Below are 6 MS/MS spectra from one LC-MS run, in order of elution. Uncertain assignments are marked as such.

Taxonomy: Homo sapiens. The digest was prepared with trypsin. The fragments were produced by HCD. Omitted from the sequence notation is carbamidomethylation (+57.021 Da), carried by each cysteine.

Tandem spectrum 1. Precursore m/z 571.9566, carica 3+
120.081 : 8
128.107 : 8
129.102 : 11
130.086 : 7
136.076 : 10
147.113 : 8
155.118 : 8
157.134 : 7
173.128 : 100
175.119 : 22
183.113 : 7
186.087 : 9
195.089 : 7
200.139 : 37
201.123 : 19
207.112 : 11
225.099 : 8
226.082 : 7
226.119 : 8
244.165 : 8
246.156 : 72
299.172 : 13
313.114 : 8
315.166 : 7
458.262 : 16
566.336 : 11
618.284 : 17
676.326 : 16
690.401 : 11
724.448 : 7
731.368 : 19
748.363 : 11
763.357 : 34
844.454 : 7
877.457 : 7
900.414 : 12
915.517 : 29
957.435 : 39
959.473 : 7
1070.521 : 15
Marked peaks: 173.128 a2 | 246.156 y2 | 957.435 y9 | 763.357 y7 | 175.119 y1 | 201.123 b2 | 676.326 y6 | 1070.521 y10 | 900.414 y8 | 748.363 y14-NH3^2 | 225.099 HS internal | 315.166 NSL internal | 195.089 GH internal | 183.113 b2-H2O
Best match: SIQNSLLGHSSVEDAR selected as M+1, 0.85
Mods: none
Observed mass: 1712.848 Da (M+1 peak)
Stretches of unproven order: S1-I2, Q3-L6, S11-D14

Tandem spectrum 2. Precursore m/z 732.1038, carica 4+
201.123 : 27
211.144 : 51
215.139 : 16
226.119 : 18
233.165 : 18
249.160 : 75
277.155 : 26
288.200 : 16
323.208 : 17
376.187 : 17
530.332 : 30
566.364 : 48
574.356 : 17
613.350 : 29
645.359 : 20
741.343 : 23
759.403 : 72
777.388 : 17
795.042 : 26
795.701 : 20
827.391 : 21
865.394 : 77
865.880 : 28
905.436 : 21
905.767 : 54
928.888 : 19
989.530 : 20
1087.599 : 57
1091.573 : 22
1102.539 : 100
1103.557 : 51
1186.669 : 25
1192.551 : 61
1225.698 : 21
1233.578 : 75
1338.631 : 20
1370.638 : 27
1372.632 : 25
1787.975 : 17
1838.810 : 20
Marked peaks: 1102.539 y9 | 1233.578 y10 | 759.403 y6 | 905.767 y23^3 M+1 | 211.144 b2 | 530.332 y4 | 1370.638 y11 | 795.042 y20^3 | 741.343 y12-NH3^2 | 905.436 y23^3 | 645.359 y5 | 288.200 y2
Best match: LPPSFPGNKDELMQHMDEVNDELIR selected as M+1, 0.40; else LPPSFPGN[Deamidated]KDELMQHMDEVNDELIR, 0.30; else LPPSFPGNKDELMQ[Deamidated]HMDEVNDELIR, 0.15
Observed mass: 2924.386 Da (M+1 peak)

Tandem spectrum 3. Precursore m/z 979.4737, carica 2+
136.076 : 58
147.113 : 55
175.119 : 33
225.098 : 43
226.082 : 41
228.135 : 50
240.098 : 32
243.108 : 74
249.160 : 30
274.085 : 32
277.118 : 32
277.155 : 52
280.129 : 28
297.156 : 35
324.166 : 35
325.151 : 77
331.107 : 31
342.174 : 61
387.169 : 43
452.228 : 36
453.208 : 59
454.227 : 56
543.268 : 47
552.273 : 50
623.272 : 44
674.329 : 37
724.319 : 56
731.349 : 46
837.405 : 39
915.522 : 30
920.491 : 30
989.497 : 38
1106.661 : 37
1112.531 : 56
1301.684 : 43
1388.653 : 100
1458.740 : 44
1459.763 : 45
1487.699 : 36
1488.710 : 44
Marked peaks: 1388.653 y11 | 325.151 b3-NH3 | 243.108 b2 | 342.174 b3 | 453.208 b4-NH3 | 1112.531 y9 | 724.319 y6 | 147.113 y1 | 228.135 VQ internal | 552.273 b5-NH3 | 623.272 y5 | 1488.710 y12 M+1 | 225.098 b2-H2O | 226.082 b2-NH3 | 837.405 y7 | 452.228 b4-H2O | 1487.699 y12 | 324.166 b3-H2O | 277.118 FE internal
Best match: QNVQVFEFQLTSEEMK selected as M+1, 0.90
Mods: none
Observed mass: 1956.933 Da (M+1 peak)
Stretches of unproven order: Q1-N2, F6-E7, F8-Q9, S12-M15

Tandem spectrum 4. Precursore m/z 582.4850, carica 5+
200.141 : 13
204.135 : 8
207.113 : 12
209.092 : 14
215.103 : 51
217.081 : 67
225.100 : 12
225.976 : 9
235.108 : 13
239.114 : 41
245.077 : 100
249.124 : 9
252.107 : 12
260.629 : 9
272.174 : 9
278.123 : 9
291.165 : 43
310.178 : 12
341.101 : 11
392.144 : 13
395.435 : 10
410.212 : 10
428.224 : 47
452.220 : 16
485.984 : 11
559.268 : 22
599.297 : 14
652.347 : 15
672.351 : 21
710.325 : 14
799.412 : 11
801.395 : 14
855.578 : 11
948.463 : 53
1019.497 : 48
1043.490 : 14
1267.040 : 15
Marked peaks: 948.463 y8 | 215.103 b2 | 1019.497 y9 | 428.224 y4 | 291.165 y3 | 559.268 y5 | 672.351 y6 | 801.395 y7 | 392.144 DEF internal | 410.212 y4-H2O | 204.135 y2
Best match: VDEFVTHNLSFDEINKAFELMHSGK selected as M+1, 0.65; else VDEFVTHN[Deamidated]LSFDEINKAFELMHSGK, 0.15; else VDEFVTHNLSFDEIN[Deamidated]KAFELMHSGK, 0.10
Observed mass: 2907.389 Da (M+1 peak)

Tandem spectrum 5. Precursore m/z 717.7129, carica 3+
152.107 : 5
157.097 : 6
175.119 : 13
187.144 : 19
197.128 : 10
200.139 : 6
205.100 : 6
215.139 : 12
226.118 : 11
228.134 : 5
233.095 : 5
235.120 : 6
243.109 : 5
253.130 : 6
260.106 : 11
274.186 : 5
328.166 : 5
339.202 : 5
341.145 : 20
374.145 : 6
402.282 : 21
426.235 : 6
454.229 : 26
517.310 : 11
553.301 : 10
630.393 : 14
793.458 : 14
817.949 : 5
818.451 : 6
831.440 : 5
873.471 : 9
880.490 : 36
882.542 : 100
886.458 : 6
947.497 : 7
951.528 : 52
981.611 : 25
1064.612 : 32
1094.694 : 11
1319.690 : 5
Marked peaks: 951.528 y8 | 880.490 y7 | 1064.612 y9 | 402.282 y3 | 187.144 a2 | 793.458 y6 | 630.393 y5 | 175.119 y1 | 215.139 b2 | 517.310 y4 | 260.106 MQ internal | 197.128 b2-H2O | 200.139 LN-CO internal | 205.100 TM-CO internal | 228.134 LN internal | 274.186 y2 | 233.095 TM internal | 328.166 b3-H2O
Best match: LTMQN[Deamidated]LNDRLASYLDKVR, 0.30; else LTMQ[Deamidated]NLNDRLASYLDKVR, 0.25; else LTMQNLN[Deamidated]DRLASYLDKVR, 0.15; else ITMQNLN[Deamidated]DRLASYLDKVR, 0.15
Observed mass: 2150.117 Da

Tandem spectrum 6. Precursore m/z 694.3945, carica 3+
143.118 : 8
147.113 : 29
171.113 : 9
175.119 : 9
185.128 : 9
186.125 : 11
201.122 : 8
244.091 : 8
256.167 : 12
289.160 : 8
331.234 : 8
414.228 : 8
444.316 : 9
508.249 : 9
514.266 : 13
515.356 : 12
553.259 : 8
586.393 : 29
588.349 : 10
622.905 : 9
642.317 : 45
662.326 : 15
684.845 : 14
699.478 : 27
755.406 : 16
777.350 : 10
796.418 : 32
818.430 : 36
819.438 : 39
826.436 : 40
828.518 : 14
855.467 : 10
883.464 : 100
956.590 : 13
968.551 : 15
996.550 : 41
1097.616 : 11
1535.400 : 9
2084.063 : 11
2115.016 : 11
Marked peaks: 883.464 b8 | 642.317 b5 | 996.550 b9 | 826.436 b7 | 147.113 y1 | 586.393 y6 | 699.478 y7 | 755.406 b6 | 968.551 a9 | 828.518 y8 | 956.590 y9 | 514.266 b4 | 515.356 y5 | 256.167 LAA internal | 855.467 a8 | 171.113 GL internal | 444.316 y4 | 185.128 LA internal | 331.234 y3 | 143.118 GL-CO internal | 244.091 DQ internal
Best match: RLEDQLAGLQQELAALALK selected as M+1, 0.45; else RLEDQLAGLQ[Deamidated]QELAALALK, 0.40
Deamidation and a 13C precursor both add about 1 Da.
Observed mass: 2080.162 Da (M+1 peak)